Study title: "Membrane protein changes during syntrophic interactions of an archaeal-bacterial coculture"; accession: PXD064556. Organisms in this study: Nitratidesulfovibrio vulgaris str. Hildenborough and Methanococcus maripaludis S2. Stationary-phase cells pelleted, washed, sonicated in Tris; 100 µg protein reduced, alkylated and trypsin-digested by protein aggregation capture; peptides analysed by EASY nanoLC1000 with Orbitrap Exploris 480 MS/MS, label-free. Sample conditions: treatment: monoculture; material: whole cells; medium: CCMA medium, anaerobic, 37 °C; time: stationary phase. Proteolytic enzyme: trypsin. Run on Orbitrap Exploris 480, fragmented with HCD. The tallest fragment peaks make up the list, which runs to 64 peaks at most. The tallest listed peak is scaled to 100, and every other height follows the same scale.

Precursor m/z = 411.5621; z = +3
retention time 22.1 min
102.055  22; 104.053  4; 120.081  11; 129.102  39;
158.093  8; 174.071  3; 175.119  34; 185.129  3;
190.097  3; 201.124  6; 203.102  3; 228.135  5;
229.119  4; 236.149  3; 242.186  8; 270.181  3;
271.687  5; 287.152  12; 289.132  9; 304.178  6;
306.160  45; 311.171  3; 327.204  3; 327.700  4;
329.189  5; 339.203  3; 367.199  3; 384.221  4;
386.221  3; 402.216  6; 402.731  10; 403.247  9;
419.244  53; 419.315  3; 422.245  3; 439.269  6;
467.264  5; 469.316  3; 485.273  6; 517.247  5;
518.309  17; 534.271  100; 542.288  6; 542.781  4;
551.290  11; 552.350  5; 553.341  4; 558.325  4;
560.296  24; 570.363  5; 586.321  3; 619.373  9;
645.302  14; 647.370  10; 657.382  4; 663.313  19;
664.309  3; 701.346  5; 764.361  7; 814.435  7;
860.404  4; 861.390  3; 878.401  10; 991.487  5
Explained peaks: immonium E 102.055 | immonium M 104.053 | y1-NH3 158.093 | y1 175.119 | DI-CO internal 201.124 | LN internal 228.135 | DI internal 229.119 | b2 242.186 | y2-NH3 289.132 | y2 306.160 | y3-NH3 402.216 | y3 419.244 | b4 469.316 | y4-NH3 517.247 | y4 534.271 | y9-H2O^2 551.290 | b5-H2O 552.350 | b5-NH3 553.341 | y9^2 560.296 | b5 570.363 | y5-H2O 645.302 | y5 663.313 | y6 764.361 | b7 814.435 | y7 878.401 | y8 991.487
Proposed peptides:
- IKLNTEDIMR (prob. 0.99)
Modifications: none; Elemental formula: C52H93N15O17S; Calculated monoisotopic mass: 1231.6595 Da; Organism: Methanococcus maripaludis